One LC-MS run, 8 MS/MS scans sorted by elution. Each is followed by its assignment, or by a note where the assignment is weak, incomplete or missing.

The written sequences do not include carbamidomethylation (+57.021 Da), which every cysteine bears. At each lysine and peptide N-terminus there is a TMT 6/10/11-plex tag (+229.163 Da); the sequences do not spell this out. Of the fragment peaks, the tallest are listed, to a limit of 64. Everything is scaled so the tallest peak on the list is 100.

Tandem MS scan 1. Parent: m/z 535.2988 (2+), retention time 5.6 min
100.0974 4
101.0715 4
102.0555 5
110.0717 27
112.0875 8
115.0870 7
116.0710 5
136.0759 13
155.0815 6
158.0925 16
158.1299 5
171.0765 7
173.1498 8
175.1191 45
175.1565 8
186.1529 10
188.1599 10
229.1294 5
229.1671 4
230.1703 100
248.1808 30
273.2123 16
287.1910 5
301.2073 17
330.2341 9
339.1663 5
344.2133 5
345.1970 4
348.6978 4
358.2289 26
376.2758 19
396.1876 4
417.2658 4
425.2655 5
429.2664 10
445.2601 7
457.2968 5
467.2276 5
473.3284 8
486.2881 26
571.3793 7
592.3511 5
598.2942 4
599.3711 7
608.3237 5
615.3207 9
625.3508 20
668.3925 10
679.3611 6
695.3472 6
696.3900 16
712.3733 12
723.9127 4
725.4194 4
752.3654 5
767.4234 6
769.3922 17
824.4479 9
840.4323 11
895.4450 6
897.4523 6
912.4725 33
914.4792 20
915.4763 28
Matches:
#1 AGPP(ox)GAAGAR (0.75)
#2 none of these (0.25)
Interpreted peaks:
imm. R-NH3: 112.0875
y_1-NH3: 158.0925
y_1: 175.1191
y_2-NH3: 229.1294
cleaved tag: 230.1703
a_1: 273.2123
b_1: 301.2073
a_2: 330.2341
int PP(ox)GA: 339.1663
b_2: 358.2289
int PP(ox)GAAG: 467.2276
y_7-NH3: 598.2942
y_7: 615.3207
b_5: 625.3508
a_6: 668.3925
y_8-NH3: 695.3472
b_6: 696.3900
y_8: 712.3733
y_9-NH3: 752.3654
b_7: 767.4234
y_9: 769.3922
b_8: 824.4479

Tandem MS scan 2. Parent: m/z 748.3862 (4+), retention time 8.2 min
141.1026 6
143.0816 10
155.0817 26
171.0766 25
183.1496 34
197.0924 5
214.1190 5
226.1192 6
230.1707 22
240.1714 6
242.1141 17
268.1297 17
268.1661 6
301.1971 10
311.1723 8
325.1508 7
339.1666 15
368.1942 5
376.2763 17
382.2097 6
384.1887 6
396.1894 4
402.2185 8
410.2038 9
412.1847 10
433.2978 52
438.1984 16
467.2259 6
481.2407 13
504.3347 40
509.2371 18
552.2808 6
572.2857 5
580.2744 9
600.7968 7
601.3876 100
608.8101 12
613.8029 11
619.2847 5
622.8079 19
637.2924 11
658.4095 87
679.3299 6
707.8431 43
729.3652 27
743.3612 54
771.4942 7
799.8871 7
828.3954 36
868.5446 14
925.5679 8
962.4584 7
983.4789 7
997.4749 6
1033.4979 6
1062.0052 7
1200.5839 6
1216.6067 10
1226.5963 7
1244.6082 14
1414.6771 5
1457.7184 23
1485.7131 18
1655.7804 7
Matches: none found

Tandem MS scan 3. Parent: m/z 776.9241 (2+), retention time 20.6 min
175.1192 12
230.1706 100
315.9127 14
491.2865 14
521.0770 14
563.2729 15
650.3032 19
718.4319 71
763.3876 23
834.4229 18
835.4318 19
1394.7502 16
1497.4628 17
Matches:
#1 MSDSLAPSASK at M+1 (0.90)
Mods: only the fixed ones
Elemental formula: C60[13C]8H116N14[15N]2O22S
Monoisotopic mass: 1550.8380 Da
Share of listed intensity explained: 75%
Interpreted peaks:
cleaved tag: 230.1706
b_3: 563.2729
b_4: 650.3032
y_5: 718.4319
b_5: 763.3876
b_6: 834.4229
b_6 iso1: 835.4318

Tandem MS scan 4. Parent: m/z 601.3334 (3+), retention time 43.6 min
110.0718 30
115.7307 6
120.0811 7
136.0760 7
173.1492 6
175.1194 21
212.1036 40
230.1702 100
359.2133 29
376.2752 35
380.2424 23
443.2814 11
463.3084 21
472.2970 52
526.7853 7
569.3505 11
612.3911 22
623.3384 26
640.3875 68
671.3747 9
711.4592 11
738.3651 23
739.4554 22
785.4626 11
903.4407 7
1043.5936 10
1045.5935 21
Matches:
#1 ELPAVPNLDCSK at M+1 (0.98)
Mods: only the fixed ones
Elemental formula: C73[13C]8H135N17[15N]2O24S
Monoisotopic mass: 1799.9857 Da
Share of listed intensity explained: 72%
Interpreted peaks:
int PN: 212.1036
cleaved tag: 230.1702
b_1: 359.2133
y_1: 376.2752
y_2: 463.3084
b_2: 472.2970
b_3: 569.3505
a_4: 612.3911
y_3: 623.3384
b_4: 640.3875
a_5: 711.4592
y_4: 738.3651
b_5: 739.4554

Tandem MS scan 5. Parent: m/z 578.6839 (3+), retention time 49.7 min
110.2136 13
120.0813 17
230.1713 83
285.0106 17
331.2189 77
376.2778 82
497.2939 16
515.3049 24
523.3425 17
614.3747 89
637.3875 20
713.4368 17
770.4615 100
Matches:
#1 TPSVVGVQVNFK at M+1 (0.99)
Mods: only the fixed ones
Elemental formula: C74[13C]8H135N17[15N]2O21
Monoisotopic mass: 1732.0289 Da
Share of listed intensity explained: 95%
Interpreted peaks:
imm. F: 120.0813
cleaved tag: 230.1713
b_1: 331.2189
y_1: 376.2778
b_3-H2O: 497.2939
b_3: 515.3049
y_2: 523.3425
b_4: 614.3747
y_3: 637.3875
b_5: 713.4368
b_6: 770.4615

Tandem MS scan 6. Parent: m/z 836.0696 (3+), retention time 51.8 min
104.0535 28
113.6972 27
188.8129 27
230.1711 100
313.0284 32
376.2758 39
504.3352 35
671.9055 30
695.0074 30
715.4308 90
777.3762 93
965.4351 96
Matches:
#1 MNTSGGMGLSDMSFGSPNQK at M+2 (0.90)
Mods: only the fixed ones
Elemental formula: C98[13C]8H172N26[15N]2O35S3
Monoisotopic mass: 2503.1911 Da
Share of listed intensity explained: 77%
Interpreted peaks:
imm. M: 104.0535
cleaved tag: 230.1711
y_1: 376.2758
y_2: 504.3352
y_4: 715.4308
b_6: 777.3762
b_8: 965.4351

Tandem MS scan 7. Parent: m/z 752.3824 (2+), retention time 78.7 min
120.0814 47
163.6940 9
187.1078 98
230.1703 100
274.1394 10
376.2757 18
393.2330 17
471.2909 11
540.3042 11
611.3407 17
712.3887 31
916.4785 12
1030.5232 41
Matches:
#1 YFATFGNLSSPA (0.99)
Mods: only the fixed ones
Elemental formula: C68[13C]4H103N14[15N]O20
Monoisotopic mass: 1502.7608 Da
Share of listed intensity explained: 91%
Termini: one end was not made by the enzyme
Interpreted peaks:
imm. F: 120.0814
y_2: 187.1078
cleaved tag: 230.1703
y_3: 274.1394
b_1: 393.2330
b_2: 540.3042
b_3: 611.3407
b_4: 712.3887
b_6: 916.4785
b_7: 1030.5232

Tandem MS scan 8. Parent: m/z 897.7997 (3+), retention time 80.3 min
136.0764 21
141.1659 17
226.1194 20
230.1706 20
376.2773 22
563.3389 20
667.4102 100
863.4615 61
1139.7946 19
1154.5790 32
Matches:
#1 GYIWNYGAIPQTWEDPGHK at M+1 (0.90)
Mods: only the fixed ones
Elemental formula: C121[13C]8H182N28[15N]2O33
Monoisotopic mass: 2689.3695 Da
Share of listed intensity explained: 89%
Interpreted peaks:
imm. Y: 136.0764
int PQ: 226.1194
cleaved tag: 230.1706
y_1: 376.2773
b_3: 563.3389
y_4: 667.4102
b_5: 863.4615
b_8: 1154.5790

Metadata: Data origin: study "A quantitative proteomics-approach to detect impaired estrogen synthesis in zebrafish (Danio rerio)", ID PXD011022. The specimen is from Danio rerio. Sample conditions: material: testis; time: 21 days exposure. The protein sample was treated with trypsin for digestion. The spectra were recorded on Q Exactive.